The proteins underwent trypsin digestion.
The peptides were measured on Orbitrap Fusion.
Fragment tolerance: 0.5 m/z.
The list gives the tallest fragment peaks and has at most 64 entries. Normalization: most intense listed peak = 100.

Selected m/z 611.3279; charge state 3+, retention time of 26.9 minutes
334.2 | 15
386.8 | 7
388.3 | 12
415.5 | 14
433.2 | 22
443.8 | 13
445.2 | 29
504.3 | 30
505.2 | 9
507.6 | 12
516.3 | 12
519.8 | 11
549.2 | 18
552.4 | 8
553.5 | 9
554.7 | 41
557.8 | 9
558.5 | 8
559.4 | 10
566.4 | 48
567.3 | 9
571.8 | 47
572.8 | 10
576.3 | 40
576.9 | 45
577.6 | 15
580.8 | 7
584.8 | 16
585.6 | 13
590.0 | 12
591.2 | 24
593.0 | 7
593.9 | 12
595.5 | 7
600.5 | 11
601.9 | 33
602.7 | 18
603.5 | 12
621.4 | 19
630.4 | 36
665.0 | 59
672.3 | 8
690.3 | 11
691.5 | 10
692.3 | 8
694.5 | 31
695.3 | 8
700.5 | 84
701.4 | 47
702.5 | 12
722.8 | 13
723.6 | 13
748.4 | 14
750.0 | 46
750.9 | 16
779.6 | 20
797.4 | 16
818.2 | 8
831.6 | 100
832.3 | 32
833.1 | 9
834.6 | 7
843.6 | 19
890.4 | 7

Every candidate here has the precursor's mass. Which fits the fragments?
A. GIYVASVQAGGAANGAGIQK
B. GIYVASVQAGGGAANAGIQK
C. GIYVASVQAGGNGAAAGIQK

Candidate B, GIYVASVQAGGGAANAGIQK. Matched b and y ions: 18 for A, 21 for B and 18 for C.

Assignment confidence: secure
Fragment annotation:
| m/z | ion |
|---|---|
| 334.2 | b(3) |
| 386.8 | y(8) 2+ |
| 388.3 | y(3) |
| 433.2 | b(4) |
| 443.8 | y(10) 2+ |
| 445.2 | y(4) |
| 504.3 | b(5) |
| 505.2 | b(5) isotope |
| 516.3 | y(5) |
| 566.4 | b(13) 2+ |
| 571.8 | y(13) 2+ |
| 591.2 | b(6) |
| 593.0 | b(14)-H2O 2+ |
| 601.9 | b(14) 2+ |
| 621.4 | y(14) 2+ |
| 630.4 | y(6) |
| 665.0 | y(15) 2+ |
| 672.3 | b(7)-H2O |
| 690.3 | b(7) |
| 694.5 | b(16) 2+ |
| 700.5 | y(16) 2+ |
| 701.4 | y(7) |
| 702.5 | y(7) isotope |
| 722.8 | b(17) 2+ |
| 750.0 | y(17) 2+ |
| 779.6 | b(18) 2+ |
| 831.6 | y(18) 2+ |
| 834.6 | b(19)-H2O 2+ |
| 843.6 | b(19) 2+ |